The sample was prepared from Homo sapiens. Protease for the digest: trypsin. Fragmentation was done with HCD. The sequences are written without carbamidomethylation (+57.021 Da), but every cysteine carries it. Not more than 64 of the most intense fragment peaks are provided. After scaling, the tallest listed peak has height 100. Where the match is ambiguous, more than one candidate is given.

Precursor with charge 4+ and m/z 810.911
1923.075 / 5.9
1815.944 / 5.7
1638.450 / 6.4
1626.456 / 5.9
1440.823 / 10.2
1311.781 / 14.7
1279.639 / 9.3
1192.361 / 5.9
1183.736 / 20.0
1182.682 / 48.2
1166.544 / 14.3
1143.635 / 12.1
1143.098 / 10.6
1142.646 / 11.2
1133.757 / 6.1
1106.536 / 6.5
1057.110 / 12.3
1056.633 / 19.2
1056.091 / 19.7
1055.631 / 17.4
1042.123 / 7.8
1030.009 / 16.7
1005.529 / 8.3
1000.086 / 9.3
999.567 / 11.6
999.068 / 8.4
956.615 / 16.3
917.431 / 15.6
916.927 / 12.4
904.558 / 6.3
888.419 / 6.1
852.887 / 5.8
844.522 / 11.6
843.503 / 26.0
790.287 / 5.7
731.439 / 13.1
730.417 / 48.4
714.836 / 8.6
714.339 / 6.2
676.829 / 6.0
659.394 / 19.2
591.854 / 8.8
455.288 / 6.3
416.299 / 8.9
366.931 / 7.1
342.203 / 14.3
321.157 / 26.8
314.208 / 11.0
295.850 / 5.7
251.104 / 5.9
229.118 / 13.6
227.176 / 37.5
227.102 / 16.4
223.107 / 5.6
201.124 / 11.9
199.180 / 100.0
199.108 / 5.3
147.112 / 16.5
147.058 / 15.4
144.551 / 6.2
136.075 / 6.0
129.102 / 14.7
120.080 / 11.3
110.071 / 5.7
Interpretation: LISYSYMVRGGHFAAFEEPELLAQDIRK
Estimated confidence: high
Elemental formula: C148H226N38O42S
Protein: Epoxide hydrolase 1 (EPHX1, P07099)
Position in protein: 420-447
Organism: Homo sapiens
Marked peaks:
* 110.071 = immonium H
* 120.080 = immonium F
* 129.102 = y1-18
* 136.075 = immonium Y
* 147.112 = y1
* 199.108 = internal EP-28
* 199.180 = a2
* 201.124 = internal IS
* 223.107 = internal SY-28
* 227.102 = internal EP
* 227.176 = b2
* 229.118 = internal DI
* 251.104 = internal SY
* 314.208 = b3
* 416.299 = y3
* 591.854 = y10(2+)
* 659.394 = y5
* 730.417 = y6
* 843.503 = y7
* 1030.009 = b18(2+)
* 1182.682 = y10